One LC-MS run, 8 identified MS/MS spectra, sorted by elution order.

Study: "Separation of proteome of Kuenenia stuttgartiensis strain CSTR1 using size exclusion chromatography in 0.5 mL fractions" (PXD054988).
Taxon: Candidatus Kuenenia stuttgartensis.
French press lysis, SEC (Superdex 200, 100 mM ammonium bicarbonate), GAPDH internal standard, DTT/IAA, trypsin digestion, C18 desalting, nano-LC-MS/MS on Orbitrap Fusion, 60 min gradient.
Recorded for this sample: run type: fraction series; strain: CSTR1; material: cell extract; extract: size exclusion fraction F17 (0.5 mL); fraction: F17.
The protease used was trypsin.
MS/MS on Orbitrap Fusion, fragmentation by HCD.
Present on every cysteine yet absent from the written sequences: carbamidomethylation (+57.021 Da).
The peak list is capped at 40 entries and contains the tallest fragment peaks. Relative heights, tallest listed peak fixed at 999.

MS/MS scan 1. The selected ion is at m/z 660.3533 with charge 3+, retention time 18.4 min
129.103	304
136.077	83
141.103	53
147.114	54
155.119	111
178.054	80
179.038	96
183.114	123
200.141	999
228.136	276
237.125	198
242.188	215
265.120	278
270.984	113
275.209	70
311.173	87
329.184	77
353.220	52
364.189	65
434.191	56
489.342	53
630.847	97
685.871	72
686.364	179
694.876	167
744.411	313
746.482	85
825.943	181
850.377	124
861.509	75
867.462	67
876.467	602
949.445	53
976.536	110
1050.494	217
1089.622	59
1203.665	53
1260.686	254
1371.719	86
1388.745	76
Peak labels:
mz,ion
200.141,a2
876.467,y15^2+
744.411,y13^2+
129.103,y1-H2O
265.120,int. TY
228.136,b2
1260.686,y11
242.188,int. LK
237.125,int. TY-CO
825.943,y14^2+
686.364,y12-NH3^2+
694.876,y12^2+
976.536,y8
630.847,y11^2+
311.173,b3-H2O
1371.719,y12-NH3
746.482,y6
136.077,Imm-Y
329.184,b3
1388.745,y12
861.509,y7
685.871,y12-H2O^2+
275.209,y2
867.462,y15-H2O^2+
364.189,int. TYV
1089.622,y9
147.114,y1
489.342,y4
1203.665,y10
Ranking:
- NITYVQGNLDDKETLKK (confidence 99%)
Bond coverage: 13 of 16 | Source protein: Putative dTDP-glucose 4,6-dehydratase (spcE, Q1Q652)

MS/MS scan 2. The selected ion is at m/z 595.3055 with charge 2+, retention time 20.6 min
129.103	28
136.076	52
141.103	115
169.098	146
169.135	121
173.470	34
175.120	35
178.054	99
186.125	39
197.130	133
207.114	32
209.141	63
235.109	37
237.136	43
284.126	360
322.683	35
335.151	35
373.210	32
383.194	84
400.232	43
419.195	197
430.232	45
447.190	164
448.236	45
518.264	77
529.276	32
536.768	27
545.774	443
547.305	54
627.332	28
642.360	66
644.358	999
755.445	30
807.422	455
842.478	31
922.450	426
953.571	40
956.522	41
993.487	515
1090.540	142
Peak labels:
mz,ion
644.358,y5
993.487,y8
807.422,y6
545.774,y9^2+
922.450,y7
284.126,int. PAD
447.190,int. PADY
169.098,int. PA
1090.540,y9
197.130,b2
169.135,a2
141.103,int. PA-CO
383.194,b4
547.305,y4
136.076,Imm-Y
448.236,y3
335.151,y2
175.120,y1
322.683,y5^2+
627.332,y5-NH3
536.768,y9-H2O^2+
Ranking:
- VPADYPVICR (confidence 99%)
Bond coverage: 9 of 9
Probable second peptide in the scan: AYNSLLEPQR, 2+, precursor 595.81. Ions: b2 235.109, y3 400.232, y4 529.276, y5 642.360, y6 755.445, y7 842.478, y8 956.522

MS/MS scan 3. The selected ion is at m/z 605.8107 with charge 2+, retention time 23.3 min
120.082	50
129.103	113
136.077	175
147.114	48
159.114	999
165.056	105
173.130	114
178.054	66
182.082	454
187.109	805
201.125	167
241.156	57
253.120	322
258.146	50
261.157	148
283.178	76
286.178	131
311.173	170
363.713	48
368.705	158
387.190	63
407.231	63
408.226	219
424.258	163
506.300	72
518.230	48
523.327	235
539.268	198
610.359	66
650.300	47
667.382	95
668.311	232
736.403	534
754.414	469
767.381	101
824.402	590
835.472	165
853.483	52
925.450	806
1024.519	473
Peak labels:
mz,ion
159.114,a2
925.450,y8
187.109,b2
824.402,y7
1024.519,y9
668.311,y5
408.226,y3
539.268,y4
201.125,int. VT
261.157,y2
286.178,b3
173.130,int. VT-CO
129.103,y1-H2O
767.381,y6
387.190,int. TGVE
120.082,Imm-F
258.146,int. VTG
147.114,y1
650.300,y5-H2O
Ranking:
- SVVTGVEMFNK (confidence 99%)
Bond coverage: 9 of 10

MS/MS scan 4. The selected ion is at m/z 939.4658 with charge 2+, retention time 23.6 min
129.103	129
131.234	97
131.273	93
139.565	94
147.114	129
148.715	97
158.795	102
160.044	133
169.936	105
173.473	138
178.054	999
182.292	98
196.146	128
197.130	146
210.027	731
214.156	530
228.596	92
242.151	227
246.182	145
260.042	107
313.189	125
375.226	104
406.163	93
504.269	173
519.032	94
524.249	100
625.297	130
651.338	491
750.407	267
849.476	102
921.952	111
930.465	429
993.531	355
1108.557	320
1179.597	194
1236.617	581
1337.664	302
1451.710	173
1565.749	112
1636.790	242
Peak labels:
mz,ion
1236.617,y12
214.156,a2
651.338,y5
930.465,precursor-H2O^2+
993.531,y9
1108.557,y10
1337.664,y13
750.407,y6
1636.790,y16
242.151,b2
1179.597,y11
1451.710,y14
504.269,y4
246.182,y2
625.297,b6-NH3
129.103,y1-H2O
147.114,y1
313.189,b3
1565.749,y15
375.226,y3
849.476,y7
524.249,b5-NH3
406.163,int. FEE
Ranking:
- QIANNTGADGSVVFEEVK (confidence 99%)
Bond coverage: 15 of 17 | Source protein: Chaperonin GroEL (groEL, Q1PY41)

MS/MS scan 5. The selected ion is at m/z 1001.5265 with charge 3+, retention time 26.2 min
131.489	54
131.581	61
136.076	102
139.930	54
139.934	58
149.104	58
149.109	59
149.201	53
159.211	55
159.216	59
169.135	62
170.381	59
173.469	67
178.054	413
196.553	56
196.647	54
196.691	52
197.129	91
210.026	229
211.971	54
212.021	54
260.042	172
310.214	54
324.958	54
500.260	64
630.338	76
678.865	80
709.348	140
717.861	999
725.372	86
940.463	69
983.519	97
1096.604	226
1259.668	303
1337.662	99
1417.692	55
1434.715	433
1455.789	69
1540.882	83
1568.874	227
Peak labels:
mz,ion
717.861,y13^2+
1434.715,y13
1259.668,b11
1568.874,b14
1096.604,b10
709.348,y13-NH3^2+
136.076,Imm-Y
1337.662,y12
983.519,b9
197.129,b2-H2O
725.372,y6
1540.882,a14
678.865,b12^2+
630.338,b11^2+
940.463,y8
1455.789,b13
500.260,y4
1417.692,y13-NH3
310.214,int. PVL
Ranking:
- TLTGDRPEIIYPVLPPSNVNTPQPNRN (confidence 90%)
Bond coverage: 10 of 26 | Source protein: Cytochrome c551 peroxidase (yhjA, Q1PZY5)

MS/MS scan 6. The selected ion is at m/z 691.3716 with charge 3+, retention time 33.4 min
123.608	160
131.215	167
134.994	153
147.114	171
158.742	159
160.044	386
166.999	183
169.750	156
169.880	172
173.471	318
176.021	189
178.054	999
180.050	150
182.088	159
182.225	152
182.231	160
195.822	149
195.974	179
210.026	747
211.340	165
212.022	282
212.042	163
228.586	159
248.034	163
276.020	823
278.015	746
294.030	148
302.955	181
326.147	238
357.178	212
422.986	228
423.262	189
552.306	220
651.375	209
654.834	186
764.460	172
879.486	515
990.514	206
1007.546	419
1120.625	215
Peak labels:
mz,ion
879.486,y7
1007.546,y8
326.147,b3
552.306,y4
1120.625,y9
357.178,int. LQD
651.375,y5
990.514,y8-NH3
423.262,y3
654.834,b11^2+
764.460,y6
147.114,y1
Ranking:
- TSHLKQQELQDLVEYLK (confidence 99%)
Bond coverage: 9 of 16

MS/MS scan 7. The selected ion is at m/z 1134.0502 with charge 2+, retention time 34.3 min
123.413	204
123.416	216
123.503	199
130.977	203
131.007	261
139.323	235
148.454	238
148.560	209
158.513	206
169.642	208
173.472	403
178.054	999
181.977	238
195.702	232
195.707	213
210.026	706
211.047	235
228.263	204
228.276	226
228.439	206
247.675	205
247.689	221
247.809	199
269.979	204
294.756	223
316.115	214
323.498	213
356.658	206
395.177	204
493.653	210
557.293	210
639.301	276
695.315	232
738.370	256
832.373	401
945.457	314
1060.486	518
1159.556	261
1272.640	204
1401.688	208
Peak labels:
mz,ion
1060.486,y8
832.373,y6
945.457,y7
639.301,b6
1159.556,y9
738.370,b7
695.315,y5
316.115,int. EEG
1401.688,y11
1272.640,y10
Ranking:
- [-17.0265]-QIVEEGVQELVDLHNEYNR (confidence 99%)
Bond coverage: 9 of 18 | Source protein: Energy-dependent translational throttle protein EttA (oleB, Q1Q5R4)

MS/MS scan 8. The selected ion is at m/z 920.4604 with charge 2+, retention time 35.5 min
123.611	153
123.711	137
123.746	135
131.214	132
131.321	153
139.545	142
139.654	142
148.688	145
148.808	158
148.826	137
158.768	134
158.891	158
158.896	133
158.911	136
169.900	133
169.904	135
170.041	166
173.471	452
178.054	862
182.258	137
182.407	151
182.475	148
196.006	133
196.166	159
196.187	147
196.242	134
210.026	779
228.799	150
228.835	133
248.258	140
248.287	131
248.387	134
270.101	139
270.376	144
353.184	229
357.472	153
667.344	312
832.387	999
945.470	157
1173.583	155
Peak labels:
mz,ion
832.387,y7
667.344,b6
353.184,b3
945.470,y8
1173.583,y10
Ranking:
- [-17.0265]-QQLSNLDLIPEEWSGK (confidence 90%)
Bond coverage: 4 of 15 | Source protein: Translation initiation factor IF-2 (infB, Q1Q1G5)